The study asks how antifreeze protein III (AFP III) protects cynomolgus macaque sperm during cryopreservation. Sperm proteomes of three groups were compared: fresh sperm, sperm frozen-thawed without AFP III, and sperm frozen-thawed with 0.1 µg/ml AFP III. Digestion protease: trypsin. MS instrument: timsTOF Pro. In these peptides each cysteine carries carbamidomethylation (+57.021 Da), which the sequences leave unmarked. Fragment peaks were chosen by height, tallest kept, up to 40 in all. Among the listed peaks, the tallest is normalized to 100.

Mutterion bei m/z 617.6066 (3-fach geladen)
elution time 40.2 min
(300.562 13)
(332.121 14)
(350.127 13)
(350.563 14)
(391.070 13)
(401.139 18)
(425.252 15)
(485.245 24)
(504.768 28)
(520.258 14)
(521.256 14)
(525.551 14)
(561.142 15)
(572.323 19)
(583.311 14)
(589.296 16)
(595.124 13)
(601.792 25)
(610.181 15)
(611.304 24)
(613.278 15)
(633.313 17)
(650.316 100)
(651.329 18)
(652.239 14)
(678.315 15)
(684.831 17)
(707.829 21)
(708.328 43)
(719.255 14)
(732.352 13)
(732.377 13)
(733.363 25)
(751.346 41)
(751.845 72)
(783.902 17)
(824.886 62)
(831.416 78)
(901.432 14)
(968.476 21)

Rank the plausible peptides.
DSFSDPYAHVCFLHR
Match confidence: almost certain, 99%

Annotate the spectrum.
mz,ion
332.121,b3-H2O+
350.127,b3+
425.252,y3+
520.258,y8++
572.323,y4+
601.792,y9++
650.316,y10++
707.829,y11++
732.352,y5+
751.346,y12++
751.845,y12++ isotope
831.416,y6+
968.476,y7+

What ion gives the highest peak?
At m/z 650.316: y10++, corresponding to the last 10 residues (PYAHVCFLHR), charge 2+.

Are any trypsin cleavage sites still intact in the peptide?
No.

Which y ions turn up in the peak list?
y3, y4, y5, y6, y7, y8, y9, y10, y11 and y12.